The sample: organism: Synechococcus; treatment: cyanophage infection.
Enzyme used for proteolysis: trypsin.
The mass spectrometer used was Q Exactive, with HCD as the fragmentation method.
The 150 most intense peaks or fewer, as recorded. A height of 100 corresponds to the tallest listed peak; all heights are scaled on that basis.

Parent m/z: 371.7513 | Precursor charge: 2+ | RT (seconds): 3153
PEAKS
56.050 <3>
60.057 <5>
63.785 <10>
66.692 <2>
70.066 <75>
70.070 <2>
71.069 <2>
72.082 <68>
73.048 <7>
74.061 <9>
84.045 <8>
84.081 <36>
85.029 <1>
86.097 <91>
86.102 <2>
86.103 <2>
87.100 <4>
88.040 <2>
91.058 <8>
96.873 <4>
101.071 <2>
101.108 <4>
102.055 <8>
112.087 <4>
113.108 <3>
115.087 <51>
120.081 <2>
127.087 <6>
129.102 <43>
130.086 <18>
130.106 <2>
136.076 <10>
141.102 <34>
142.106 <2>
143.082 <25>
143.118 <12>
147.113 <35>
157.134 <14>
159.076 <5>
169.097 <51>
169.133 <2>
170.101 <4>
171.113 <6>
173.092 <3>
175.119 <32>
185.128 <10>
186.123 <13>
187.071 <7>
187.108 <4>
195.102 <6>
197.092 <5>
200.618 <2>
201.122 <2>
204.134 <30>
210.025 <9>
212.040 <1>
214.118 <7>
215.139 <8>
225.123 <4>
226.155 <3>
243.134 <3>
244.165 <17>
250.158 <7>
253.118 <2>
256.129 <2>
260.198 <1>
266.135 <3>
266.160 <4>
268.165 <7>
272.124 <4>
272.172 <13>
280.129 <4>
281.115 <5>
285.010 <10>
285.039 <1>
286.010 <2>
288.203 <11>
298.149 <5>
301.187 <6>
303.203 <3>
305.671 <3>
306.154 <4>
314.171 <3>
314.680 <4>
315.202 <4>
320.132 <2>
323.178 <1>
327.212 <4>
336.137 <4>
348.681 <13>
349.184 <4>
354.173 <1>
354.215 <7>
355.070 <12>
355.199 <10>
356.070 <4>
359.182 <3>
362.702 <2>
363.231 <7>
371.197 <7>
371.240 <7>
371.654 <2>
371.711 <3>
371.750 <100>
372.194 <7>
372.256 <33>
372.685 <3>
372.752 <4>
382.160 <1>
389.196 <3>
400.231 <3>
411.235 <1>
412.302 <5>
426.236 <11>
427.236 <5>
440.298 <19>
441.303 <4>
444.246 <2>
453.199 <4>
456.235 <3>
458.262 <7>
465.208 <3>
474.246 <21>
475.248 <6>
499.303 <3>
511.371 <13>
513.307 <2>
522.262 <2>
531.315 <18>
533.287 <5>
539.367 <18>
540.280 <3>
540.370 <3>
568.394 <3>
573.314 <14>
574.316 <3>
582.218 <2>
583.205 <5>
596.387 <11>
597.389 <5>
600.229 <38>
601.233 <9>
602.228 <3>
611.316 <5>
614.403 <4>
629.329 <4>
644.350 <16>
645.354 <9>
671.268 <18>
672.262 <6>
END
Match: RVALVGK - 95%
Chemical formula: C33H63N11O8
Share of listed intensity explained: 37%
Backbone bonds with an ion: 5 of 6
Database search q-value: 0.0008
Order not shown by the fragments: R1-V2
Fragment matches:
72.082,imm V
84.081,imm K-17
86.097,imm L/I
87.100,imm L/I iso1
101.108,imm K
112.087,imm R-17
129.102,y1-18
130.086,y1-17
130.106,y1-18 iso1
147.113,y1
186.123,y2-18
187.108,y2-17
204.134,y2
244.165,y5(2+)
303.203,y3
327.212,b3
371.750,parent(2+)
412.302,a4
440.298,b4
441.303,b4 iso1
511.371,a5
539.367,b5
540.370,b5 iso1
568.394,a6
596.387,b6
597.389,b6 iso1